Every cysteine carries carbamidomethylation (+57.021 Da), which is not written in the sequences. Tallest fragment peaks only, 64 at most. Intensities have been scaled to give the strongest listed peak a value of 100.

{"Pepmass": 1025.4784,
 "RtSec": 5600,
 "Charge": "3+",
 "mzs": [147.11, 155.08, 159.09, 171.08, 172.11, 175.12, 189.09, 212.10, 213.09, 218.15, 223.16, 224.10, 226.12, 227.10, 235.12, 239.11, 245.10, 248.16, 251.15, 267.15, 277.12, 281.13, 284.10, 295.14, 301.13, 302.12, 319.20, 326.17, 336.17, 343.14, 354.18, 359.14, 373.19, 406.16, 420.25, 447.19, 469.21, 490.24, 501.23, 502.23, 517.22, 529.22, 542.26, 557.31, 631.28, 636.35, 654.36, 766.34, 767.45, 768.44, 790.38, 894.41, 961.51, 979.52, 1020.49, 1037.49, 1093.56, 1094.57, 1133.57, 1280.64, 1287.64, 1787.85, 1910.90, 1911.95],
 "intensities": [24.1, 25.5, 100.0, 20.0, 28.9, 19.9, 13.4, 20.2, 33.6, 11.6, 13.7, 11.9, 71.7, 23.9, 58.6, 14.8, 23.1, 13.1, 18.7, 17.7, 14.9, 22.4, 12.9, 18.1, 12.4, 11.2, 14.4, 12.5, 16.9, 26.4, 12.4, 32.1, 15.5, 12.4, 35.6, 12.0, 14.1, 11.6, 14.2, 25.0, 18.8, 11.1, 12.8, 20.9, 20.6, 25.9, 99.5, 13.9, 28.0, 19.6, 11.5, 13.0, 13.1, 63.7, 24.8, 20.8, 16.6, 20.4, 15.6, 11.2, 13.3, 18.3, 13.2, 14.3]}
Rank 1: KMDEYVASLHLPSFDAHLTELTDDQAK [good]
Mods: none | Formula: C135H208N34O46S | Theoretical neutral mass: 3073.4703 Da | Precursor mass error: -18.5 ppm | Bond coverage: 8 of 26 | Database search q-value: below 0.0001 | From protein: S-adenosyl-L-homocysteine hydrolase NAD binding domain-containing protein (AHCYL1, A0ABI7YAT9) | Protein's organism: Felis catus | Neutral mass: 3073.413 Da | Residues whose order the peaks leave open: K1-V6, A7-L9, H10-L11, P12-H17, T19-E20, L21-Q25
Interpreted peaks: 147.11 y1; 218.15 y2; 502.23 y9-NH3²⁺; 766.34 b6; 790.38 y7; 894.41 y16²⁺; 1020.49 y9; 1037.49 b9; 1133.57 y10; 1287.64 b11; 1787.85 y16

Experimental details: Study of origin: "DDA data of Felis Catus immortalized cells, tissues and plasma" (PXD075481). Sample source (organism): Felis catus. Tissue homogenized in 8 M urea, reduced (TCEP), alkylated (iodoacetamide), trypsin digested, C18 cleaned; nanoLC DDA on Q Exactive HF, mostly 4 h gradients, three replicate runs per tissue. Experimental condition: material: brain tissue; health: healthy. The protein sample was treated with trypsin for digestion. Precursors were fragmented using HCD; instrument: Q Exactive HF.